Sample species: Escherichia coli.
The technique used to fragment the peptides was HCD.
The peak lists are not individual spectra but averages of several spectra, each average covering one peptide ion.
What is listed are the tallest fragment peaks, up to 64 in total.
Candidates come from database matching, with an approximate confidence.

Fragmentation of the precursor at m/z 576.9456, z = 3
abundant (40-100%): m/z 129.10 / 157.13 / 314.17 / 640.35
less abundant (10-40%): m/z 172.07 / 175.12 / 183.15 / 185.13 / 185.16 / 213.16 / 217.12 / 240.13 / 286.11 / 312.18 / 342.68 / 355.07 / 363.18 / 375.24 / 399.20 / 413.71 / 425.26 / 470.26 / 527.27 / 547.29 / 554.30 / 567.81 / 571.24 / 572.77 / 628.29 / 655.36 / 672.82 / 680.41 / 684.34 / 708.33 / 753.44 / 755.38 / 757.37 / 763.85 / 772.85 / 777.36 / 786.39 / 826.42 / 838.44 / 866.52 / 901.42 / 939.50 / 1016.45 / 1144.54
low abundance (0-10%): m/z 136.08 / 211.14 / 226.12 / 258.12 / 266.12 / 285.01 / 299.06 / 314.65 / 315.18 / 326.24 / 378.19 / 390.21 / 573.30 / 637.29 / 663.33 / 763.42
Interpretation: AIEAAEKDDMTELHR [confident, 99%]
Modified residues: none | Elemental formula: C71H117N21O27S | Calculated monoisotopic mass: 1727.8148 Da | Matched intensity: 41% | Order not shown by the fragments: A1-I2
Fragment ions:
157.13	a2
314.17	b3
1016.45	y8
772.85	y13^2+
175.12	y1
185.13	b2
763.85	y13-H2O^2+
708.33	y12^2+
655.36	y5
786.39	y6
901.42	y7
425.26	y3
572.77	y9^2+
672.82	y11^2+
628.29	y10-H2O^2+
554.30	y4
1144.54	y9
312.18	y2
315.18	b3 iso1
637.29	y10^2+